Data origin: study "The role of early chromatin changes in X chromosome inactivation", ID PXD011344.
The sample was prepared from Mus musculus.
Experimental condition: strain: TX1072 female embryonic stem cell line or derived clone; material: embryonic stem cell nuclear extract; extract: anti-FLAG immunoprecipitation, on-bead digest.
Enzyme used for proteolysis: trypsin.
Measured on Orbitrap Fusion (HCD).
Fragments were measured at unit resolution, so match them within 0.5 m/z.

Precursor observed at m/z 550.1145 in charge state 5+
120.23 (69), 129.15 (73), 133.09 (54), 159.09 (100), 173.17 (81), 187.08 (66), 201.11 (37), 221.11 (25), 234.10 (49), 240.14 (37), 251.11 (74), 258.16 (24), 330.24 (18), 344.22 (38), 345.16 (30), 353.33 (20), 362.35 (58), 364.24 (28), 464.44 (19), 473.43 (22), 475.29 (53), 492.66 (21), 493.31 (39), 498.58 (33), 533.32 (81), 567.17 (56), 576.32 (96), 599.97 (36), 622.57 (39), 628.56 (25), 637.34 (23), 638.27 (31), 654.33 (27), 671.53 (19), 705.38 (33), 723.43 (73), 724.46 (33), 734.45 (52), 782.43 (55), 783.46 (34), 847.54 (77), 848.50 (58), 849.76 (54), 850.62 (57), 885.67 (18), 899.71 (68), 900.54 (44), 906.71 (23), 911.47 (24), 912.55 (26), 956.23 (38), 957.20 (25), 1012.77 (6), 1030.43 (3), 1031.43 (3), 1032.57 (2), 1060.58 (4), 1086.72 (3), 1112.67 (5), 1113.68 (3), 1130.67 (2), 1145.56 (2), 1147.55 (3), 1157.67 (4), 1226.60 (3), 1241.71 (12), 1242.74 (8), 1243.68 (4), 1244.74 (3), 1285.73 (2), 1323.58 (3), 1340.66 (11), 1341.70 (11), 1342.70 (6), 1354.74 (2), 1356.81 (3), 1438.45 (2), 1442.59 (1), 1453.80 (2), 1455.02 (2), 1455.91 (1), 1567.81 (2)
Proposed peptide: TVEKPPKFTEKGNLEVLLFTIQSK (prob. 99%)
PTMs: none; Formula: C127H208N30O37; Calculated mass: 2745.5317 Da; Matched intensity: 39%; Cleavages seen: 14 of 23; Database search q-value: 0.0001; Residues whose order the peaks leave open: P5-F8, T9-E10, G12-E15, I21-Q22, S23-K24
Peak annotations: 120.23 immonium F, 129.15 y1-H2O+, 173.17 a2+, 201.11 b2+, 234.10 y2+, 330.24 b3+, 362.35 y3+ or y6++, 464.44 b8++, 475.29 y4+, 567.17 b15+++, 576.32 y5+, 599.97 b16+++, 723.43 y6+, 724.46 y6+ isotope, 849.76 y22+++ or b15++, 899.71 b16++, 956.23 b17++, 1012.77 b18++, 1145.56 y20++, 1157.67 b10+, 1285.73 b11+, 1323.58 y23++